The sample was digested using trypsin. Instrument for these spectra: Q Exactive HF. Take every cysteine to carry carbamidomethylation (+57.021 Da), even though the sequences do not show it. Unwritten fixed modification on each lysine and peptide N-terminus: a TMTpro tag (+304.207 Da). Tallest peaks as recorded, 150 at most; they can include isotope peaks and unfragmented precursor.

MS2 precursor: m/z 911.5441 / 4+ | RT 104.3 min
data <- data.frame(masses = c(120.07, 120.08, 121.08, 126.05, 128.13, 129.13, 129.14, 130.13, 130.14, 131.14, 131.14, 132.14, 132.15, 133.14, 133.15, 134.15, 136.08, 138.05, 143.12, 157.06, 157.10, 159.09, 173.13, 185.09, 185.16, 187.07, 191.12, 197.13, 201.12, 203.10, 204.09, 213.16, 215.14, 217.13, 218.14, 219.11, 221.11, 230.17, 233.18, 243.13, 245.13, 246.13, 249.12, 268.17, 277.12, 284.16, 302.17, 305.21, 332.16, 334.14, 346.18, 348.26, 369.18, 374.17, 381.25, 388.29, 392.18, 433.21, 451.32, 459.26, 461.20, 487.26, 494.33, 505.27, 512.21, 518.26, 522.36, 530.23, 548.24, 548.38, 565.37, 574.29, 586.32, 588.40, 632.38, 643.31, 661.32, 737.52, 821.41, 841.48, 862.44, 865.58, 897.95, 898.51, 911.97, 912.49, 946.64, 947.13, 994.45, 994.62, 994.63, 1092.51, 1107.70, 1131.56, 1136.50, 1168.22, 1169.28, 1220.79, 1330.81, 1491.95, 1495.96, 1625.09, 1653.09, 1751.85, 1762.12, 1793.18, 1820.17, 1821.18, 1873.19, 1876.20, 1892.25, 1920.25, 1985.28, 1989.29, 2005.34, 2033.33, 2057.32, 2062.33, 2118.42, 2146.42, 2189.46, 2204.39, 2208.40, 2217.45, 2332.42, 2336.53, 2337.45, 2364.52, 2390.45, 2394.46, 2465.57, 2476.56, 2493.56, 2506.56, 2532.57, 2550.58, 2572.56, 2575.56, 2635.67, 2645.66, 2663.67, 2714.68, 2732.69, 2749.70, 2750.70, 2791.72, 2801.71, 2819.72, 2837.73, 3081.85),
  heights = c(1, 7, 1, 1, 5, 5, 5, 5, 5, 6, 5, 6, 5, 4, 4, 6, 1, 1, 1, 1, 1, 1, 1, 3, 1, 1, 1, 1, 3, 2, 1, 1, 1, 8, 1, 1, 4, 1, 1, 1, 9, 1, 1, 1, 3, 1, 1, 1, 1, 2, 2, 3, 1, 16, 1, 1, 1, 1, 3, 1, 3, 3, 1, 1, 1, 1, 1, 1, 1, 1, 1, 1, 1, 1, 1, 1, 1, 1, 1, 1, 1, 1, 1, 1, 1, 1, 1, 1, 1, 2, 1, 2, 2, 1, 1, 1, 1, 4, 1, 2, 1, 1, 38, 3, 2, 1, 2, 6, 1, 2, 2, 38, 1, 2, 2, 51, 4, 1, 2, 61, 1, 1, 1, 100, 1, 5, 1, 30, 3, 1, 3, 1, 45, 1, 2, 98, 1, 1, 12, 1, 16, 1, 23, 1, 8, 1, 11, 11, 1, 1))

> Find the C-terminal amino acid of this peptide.
Threonine [T].

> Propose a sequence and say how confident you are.
- KQELLKPAVILAFEGISSPFEIVTT [very strong]

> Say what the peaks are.
120.07 = y1, 120.08 = F immonium, 121.08 = F immonium isotope, 128.13 = reporter, 129.13 = reporter, 129.14 = reporter, 130.13 = reporter, 130.14 = reporter, 131.14 = reporter, 131.14 = reporter, 132.14 = reporter, 132.15 = reporter, 133.14 = reporter, 133.15 = reporter, 134.15 = reporter, 157.10 = internal SP-CO, 173.13 = internal IS-CO, 185.09 = internal SP, 185.16 = internal VI-CO, 187.07 = internal EG, 191.12 = internal AF-CO, 201.12 = internal IS, 203.10 = y2-H2O, 213.16 = internal VI, 215.14 = internal EL-CO, 217.13 = internal PF-CO, 218.14 = internal PF-CO isotope, 219.11 = internal AF, 221.11 = y2, 243.13 = internal EL, 245.13 = internal PF, 246.13 = internal PF isotope, 249.12 = internal FE-CO, 268.17 = internal PAV, 277.12 = internal FE, 302.17 = y3-H2O, 305.21 = whole tag, 332.16 = internal SPF, 334.14 = internal FEG, 374.17 = internal PFE, 381.25 = internal PAVI, 461.20 = internal SPFE, 487.26 = internal PFEI, 494.33 = internal PAVIL, 565.37 = internal PAVILA, 586.32 = internal PFEIV, 737.52 = b1, 865.58 = b2, 994.62 = b3, 1107.70 = b4, 1220.79 = b5, 1625.09 = a6, 1653.09 = b6, 1793.18 = a8, 1821.18 = b8, 1892.25 = a9, 1920.25 = b9, 2005.34 = a10, 2033.33 = b10, 2118.42 = a11, 2146.42 = b11, 2189.46 = a12, 2217.45 = b12, 2336.53 = a13, 2364.52 = b13, 2465.57 = a14, 2493.56 = b14, 2532.57 = b15-H2O, 2550.58 = b15, 2635.67 = a16, 2645.66 = b16-H2O, 2663.67 = b16, 2732.69 = b17-H2O, 2750.70 = b17, 2819.72 = b18-H2O, 2837.73 = b18, 3081.85 = b20